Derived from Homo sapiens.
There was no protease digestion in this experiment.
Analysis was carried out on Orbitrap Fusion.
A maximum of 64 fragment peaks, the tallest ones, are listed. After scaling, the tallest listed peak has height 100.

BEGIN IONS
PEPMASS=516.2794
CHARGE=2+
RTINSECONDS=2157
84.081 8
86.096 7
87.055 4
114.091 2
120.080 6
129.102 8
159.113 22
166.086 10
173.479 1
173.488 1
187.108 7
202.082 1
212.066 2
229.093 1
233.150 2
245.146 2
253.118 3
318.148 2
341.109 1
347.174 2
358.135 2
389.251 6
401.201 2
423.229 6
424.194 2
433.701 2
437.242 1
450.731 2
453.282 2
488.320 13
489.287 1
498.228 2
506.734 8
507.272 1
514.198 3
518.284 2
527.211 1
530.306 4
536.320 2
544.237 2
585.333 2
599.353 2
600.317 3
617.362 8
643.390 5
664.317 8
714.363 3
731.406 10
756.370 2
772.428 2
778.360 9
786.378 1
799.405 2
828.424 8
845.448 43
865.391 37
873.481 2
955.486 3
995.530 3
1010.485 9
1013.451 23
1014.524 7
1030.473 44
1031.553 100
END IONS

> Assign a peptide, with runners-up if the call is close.
SVNNEVRTL (prob. 0.99)

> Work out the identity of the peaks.
1031.55 parent, 845.45 y7, 159.11 a2, 488.32 y4, 731.41 y6, 828.42 y7-NH3, 617.36 y5, 187.11 b2, 86.10 L/I immonium, 389.25 y3, 423.23 y7++, 87.06 N immonium, 799.41 b7, 599.35 y5-H2O, 233.15 y2, 544.24 b5, 450.73 b8++, 114.09 y1-H2O, 358.14 int NNE, 527.21 b5-NH3, 507.27 parent-H2O++

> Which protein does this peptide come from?
Transcription initiation factor TFIID subunit 2 (TAF2, Q6P1X5), residues 811 to 819.

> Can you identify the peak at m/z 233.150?
Peak at m/z 233.150, assigned y2: the last 2 residues (TL), charge 1+.

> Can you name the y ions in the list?
y2, y3, y4, y5, y6 and y7.

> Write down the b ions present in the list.
b2, b5, b7 and b8.